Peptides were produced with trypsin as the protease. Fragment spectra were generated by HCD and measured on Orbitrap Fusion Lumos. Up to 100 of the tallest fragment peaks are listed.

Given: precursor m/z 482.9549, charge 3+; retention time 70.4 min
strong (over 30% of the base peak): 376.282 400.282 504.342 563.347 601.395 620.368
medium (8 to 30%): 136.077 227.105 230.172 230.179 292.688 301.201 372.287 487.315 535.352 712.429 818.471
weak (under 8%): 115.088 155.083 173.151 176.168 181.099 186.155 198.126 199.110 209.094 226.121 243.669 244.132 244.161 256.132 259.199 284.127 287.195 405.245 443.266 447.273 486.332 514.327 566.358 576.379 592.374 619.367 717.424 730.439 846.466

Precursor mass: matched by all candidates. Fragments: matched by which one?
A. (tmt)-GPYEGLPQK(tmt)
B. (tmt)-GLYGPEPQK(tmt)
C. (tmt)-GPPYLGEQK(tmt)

Choice B, (tmt)-GLYGPEPQK(tmt).

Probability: 99%
Fragment ions:
620.37: b4
601.40: y3
400.28: b2
376.28: y1
504.34: y2
563.35: b3
301.20: y3^2+
372.29: a2
487.32: y2-NH3
535.35: a3
227.11: PE internal
136.08: imm Y
818.47: a6
230.17: whole tag
712.43: y4-H2O
292.69: y3-NH3^2+
287.20: b1
846.47: b6
199.11: PE-CO internal
226.12: PQ internal
592.37: a4
155.08: GP internal
198.13: PQ-CO internal
284.13: GPE internal
486.33: y2-H2O
244.16: y2-NH3^2+
209.09: PE-H2O internal
405.25: y5-H2O^2+
730.44: y4
717.42: b5
259.20: a1